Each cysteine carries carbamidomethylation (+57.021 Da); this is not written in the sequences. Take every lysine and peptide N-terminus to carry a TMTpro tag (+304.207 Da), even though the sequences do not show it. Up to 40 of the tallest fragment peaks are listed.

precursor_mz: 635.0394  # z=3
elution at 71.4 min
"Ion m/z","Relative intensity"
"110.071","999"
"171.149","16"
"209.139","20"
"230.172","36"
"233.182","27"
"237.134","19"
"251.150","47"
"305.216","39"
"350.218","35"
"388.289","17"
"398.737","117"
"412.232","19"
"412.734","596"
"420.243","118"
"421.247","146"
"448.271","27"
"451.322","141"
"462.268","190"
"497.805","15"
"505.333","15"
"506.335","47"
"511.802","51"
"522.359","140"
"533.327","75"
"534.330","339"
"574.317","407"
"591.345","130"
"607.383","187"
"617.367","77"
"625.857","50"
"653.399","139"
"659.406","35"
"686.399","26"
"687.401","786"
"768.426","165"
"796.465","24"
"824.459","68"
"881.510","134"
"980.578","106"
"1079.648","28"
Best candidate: PGDLHVVLDMAK
Conf.: firm
Modified residues: only the fixed ones
Error: +3.7 ppm
Explained intensity: 75%
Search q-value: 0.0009
Source protein: Pre-rRNA-processing protein TSR1 homolog (TSR1, Q2NL82)
Species: Homo sapiens
Observed mass: 1902.096 Da
Stretches of unproven order: P1-D3
Fragment matches: H immonium (110.071), internal-HV-CO (209.139), internal-HV (237.134), internal-LH (251.150), cleaved tag (305.216), internal-LHV (350.218), b5^2 (412.734), y1 (451.322), b6^2 (462.268), y2-NH3 (505.333), b7^2 (511.802), y2 (522.359), b3 (574.317), b9^2 (625.857), y3 (653.399), a4 (659.406), b4 (687.401), y4 (768.426), a5 (796.465), b5 (824.459), y5 (881.510), y6 (980.578), y7 (1079.648)

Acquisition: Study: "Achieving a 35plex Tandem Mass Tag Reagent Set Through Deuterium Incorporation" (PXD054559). Sample species: Homo sapiens. The study extends TMTpro isobaric tagging to a 35-plex set by adding deuterium-containing reporter variants, normalising non-deuterated and deuterated channels as separate sub-plexes joined by a bridge channel. The approach was applied to compare protein expression between human cell lines and to a cysteine chemoproteomics experiment for compounds binding Pin1 cysteine-113. Recorded for this sample: material: cells. Enzyme used for proteolysis: trypsin. Frag. method: HCD.